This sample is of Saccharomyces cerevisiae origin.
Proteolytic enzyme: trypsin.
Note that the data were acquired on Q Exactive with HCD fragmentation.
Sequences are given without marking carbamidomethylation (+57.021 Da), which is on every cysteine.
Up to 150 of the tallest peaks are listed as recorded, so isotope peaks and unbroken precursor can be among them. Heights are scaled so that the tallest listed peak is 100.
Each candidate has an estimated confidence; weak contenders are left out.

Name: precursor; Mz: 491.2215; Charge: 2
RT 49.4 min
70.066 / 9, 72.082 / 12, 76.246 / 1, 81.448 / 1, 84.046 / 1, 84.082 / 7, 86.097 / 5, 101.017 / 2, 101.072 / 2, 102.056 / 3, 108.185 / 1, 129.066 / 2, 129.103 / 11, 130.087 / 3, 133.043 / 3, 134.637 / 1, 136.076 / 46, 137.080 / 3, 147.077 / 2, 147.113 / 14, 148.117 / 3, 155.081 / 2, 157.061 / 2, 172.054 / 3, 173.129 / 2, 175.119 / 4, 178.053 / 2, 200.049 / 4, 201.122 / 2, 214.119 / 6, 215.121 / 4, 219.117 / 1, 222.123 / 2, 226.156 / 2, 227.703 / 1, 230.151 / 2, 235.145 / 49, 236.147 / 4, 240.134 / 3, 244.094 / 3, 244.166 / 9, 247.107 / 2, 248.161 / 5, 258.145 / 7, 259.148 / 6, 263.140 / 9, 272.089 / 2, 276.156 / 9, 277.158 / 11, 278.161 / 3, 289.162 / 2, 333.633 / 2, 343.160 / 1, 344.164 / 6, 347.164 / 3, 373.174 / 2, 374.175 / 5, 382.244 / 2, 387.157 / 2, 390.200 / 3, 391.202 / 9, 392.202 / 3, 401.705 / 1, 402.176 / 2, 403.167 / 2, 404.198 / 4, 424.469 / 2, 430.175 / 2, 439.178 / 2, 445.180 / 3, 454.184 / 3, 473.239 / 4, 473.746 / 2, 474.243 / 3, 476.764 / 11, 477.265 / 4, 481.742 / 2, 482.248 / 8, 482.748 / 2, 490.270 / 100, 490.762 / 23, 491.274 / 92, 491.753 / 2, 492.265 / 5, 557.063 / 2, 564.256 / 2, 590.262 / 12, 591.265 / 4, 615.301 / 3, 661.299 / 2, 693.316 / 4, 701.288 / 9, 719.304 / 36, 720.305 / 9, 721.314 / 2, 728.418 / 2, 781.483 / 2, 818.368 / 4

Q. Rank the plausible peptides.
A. YVEGECPK
Estimated confidence: high

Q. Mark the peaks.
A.
m/z 70.066: immonium P
m/z 72.082: immonium V
m/z 84.046: immonium E-H2O
m/z 84.082: immonium K-NH3
m/z 102.056: immonium E
m/z 129.103: y1-H2O
m/z 130.087: y1-NH3
m/z 133.043: immonium C(cam)
m/z 136.076: immonium Y
m/z 137.080: immonium Y+i
m/z 147.113: y1
m/z 148.117: y1+i
m/z 226.156: y2-H2O
m/z 235.145: a2
m/z 236.147: a2+i
m/z 244.166: y2
m/z 263.140: b2
m/z 374.175: b3-H2O
m/z 404.198: y3
m/z 590.262: y5
m/z 591.265: y5+i
m/z 701.288: y6-H2O
m/z 719.304: y6
m/z 720.305: y6+i
m/z 721.314: y6+2i
m/z 818.368: y7

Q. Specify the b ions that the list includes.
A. b2.

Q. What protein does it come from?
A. Methionine--tRNA ligase, cytoplasmic (MES1, P00958), residues 332 to 339.

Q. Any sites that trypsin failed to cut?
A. Missed sites: 0.

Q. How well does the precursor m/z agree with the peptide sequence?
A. m/z (calc) = 491.2209; error = +1.1 ppm.